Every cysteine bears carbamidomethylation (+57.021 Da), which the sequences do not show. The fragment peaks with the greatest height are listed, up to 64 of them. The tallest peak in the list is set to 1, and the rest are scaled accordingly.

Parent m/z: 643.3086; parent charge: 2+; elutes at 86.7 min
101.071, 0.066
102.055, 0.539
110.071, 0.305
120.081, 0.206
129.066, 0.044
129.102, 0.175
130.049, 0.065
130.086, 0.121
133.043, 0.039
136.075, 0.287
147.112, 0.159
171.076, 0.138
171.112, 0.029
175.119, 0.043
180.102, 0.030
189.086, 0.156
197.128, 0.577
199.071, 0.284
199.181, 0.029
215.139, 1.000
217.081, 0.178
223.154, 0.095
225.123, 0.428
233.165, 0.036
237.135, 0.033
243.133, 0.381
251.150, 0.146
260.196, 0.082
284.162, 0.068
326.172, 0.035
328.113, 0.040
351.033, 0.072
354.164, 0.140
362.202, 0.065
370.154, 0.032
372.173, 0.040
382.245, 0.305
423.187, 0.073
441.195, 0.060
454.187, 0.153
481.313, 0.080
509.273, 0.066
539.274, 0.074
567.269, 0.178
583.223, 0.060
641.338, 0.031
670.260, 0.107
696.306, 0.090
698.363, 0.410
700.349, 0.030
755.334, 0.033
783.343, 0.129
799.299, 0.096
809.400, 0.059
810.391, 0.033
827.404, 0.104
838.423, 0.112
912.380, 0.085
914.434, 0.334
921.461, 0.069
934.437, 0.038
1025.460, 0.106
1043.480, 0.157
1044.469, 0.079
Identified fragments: a2+ 215.14 | a1+ 102.06 | b2-H2O+ 225.12 | y6+ 698.36 | b2+ 243.13 | y8+ 914.43 | y3+ 382.25 | immonium H 110.07 | ES-H2O internal 199.07 | ES internal 217.08 | y9+ 1043.48 | ES-CO internal 189.09 | GCVH internal 454.19 | HI internal 251.15 | b3-H2O+ 354.16 | y9-H2O+ 1025.46 | y7+ 827.40 | HI-CO internal 223.15 | y4+ 481.31 | b4-H2O+ 441.20 | y7-H2O+ 809.40 | b3+ 372.17 | immonium C(cam) 133.04 | VH internal 237.14 | y5+ 641.34
Best hit: ELESEGCVHIL, probability 99%
Share of listed intensity explained: 60%; Backbone bonds with an ion: 7 of 10; Protein match: Kinesin-like protein KIF20B (KIF20B, Q96Q89); Location: 74-84; Species: Homo sapiens; Measured neutral mass: 1284.603 Da

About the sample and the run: The sample derives from Homo sapiens. Conditions of this sample: strain: K562; treatment: none (nuclear proteome); extract: nuclear extract, FASP digest; method: label-free, SAX fractionation; fraction: SAX pH 5. Fragmentation was done with HCD.